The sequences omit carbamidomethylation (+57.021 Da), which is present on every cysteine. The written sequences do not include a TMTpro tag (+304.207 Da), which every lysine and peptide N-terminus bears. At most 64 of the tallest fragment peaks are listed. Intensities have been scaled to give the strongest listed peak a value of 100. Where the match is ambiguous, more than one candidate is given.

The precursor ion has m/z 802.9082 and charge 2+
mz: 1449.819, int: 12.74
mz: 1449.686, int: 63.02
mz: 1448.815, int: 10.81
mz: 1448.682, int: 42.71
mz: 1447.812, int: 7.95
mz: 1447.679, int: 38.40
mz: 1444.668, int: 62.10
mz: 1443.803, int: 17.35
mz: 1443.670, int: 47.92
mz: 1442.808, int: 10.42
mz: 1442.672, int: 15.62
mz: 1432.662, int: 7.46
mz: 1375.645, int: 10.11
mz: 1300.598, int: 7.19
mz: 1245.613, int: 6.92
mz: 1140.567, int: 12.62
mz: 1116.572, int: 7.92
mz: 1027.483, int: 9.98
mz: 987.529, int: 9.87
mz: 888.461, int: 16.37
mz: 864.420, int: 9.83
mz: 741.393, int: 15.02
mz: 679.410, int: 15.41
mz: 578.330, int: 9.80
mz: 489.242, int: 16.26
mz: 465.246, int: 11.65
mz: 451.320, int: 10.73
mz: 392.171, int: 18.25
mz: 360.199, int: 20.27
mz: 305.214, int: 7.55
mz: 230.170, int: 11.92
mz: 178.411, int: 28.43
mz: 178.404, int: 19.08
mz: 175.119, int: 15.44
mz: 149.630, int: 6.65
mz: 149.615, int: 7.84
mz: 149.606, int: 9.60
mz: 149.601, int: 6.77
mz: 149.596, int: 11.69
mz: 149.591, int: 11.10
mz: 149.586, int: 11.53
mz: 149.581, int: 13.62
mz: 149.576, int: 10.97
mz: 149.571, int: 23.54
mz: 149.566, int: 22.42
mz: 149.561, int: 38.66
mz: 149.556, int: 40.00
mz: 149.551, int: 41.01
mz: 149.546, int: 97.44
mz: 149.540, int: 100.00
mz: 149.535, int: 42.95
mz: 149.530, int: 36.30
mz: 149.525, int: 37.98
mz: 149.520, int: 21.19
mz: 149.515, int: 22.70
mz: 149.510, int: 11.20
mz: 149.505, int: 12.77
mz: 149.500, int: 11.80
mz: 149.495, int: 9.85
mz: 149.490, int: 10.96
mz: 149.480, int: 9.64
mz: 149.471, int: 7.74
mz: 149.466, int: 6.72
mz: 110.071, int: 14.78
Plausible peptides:
#1 CLYFVEEGQR, probability 90%
Share of listed intensity explained: 13%
Taxon: Homo sapiens
Observed mass: 1603.802 Da
Fragment assignments:
mz: 1449.819, int: 12.74 (n/a)
mz: 1449.686, int: 63.02 (n/a)
mz: 1448.815, int: 10.81 (n/a)
mz: 1448.682, int: 42.71 (n/a)
mz: 1447.812, int: 7.95 (n/a)
mz: 1447.679, int: 38.40 (n/a)
mz: 1444.668, int: 62.10 (n/a)
mz: 1443.803, int: 17.35 (n/a)
mz: 1443.670, int: 47.92 (n/a)
mz: 1442.808, int: 10.42 (n/a)
mz: 1442.672, int: 15.62 (n/a)
mz: 1432.662, int: 7.46 (n/a)
mz: 1375.645, int: 10.11 (n/a)
mz: 1300.598, int: 7.19 (n/a)
mz: 1245.613, int: 6.92 (b7)
mz: 1140.567, int: 12.62 (y9)
mz: 1116.572, int: 7.92 (b6)
mz: 1027.483, int: 9.98 (y8)
mz: 987.529, int: 9.87 (b5)
mz: 888.461, int: 16.37 (b4)
mz: 864.420, int: 9.83 (y7)
mz: 741.393, int: 15.02 (b3)
mz: 679.410, int: 15.41 (n/a)
mz: 578.330, int: 9.80 (b2)
mz: 489.242, int: 16.26 (y4)
mz: 465.246, int: 11.65 (b1)
mz: 451.320, int: 10.73 (n/a)
mz: 392.171, int: 18.25 (n/a)
mz: 360.199, int: 20.27 (y3)
mz: 305.214, int: 7.55 (tag ion)
mz: 230.170, int: 11.92 (n/a)
mz: 178.411, int: 28.43 (n/a)
mz: 178.404, int: 19.08 (n/a)
mz: 175.119, int: 15.44 (y1)
mz: 149.630, int: 6.65 (n/a)
mz: 149.615, int: 7.84 (n/a)
mz: 149.606, int: 9.60 (n/a)
mz: 149.601, int: 6.77 (n/a)
mz: 149.596, int: 11.69 (n/a)
mz: 149.591, int: 11.10 (n/a)
mz: 149.586, int: 11.53 (n/a)
mz: 149.581, int: 13.62 (n/a)
mz: 149.576, int: 10.97 (n/a)
mz: 149.571, int: 23.54 (n/a)
mz: 149.566, int: 22.42 (n/a)
mz: 149.561, int: 38.66 (n/a)
mz: 149.556, int: 40.00 (n/a)
mz: 149.551, int: 41.01 (n/a)
mz: 149.546, int: 97.44 (n/a)
mz: 149.540, int: 100.00 (n/a)
mz: 149.535, int: 42.95 (n/a)
mz: 149.530, int: 36.30 (n/a)
mz: 149.525, int: 37.98 (n/a)
mz: 149.520, int: 21.19 (n/a)
mz: 149.515, int: 22.70 (n/a)
mz: 149.510, int: 11.20 (n/a)
mz: 149.505, int: 12.77 (n/a)
mz: 149.500, int: 11.80 (n/a)
mz: 149.495, int: 9.85 (n/a)
mz: 149.490, int: 10.96 (n/a)
mz: 149.480, int: 9.64 (n/a)
mz: 149.471, int: 7.74 (n/a)
mz: 149.466, int: 6.72 (n/a)
mz: 110.071, int: 14.78 (n/a)

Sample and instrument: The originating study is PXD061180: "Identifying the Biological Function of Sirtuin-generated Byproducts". The sample comes from Homo sapiens. Sample details: strain: HCT116; material: cell lysate; extract: soluble fraction after 48-58 °C heat gradient; multiplexed treatments: water control, O-acetyl-ADP-ribose, ADP-ribose, nicotinamide, NAD, AMP (1 mM each). Proteolysis: trypsin. The instrument was Orbitrap Fusion Lumos, and the fragmentation method was HCD.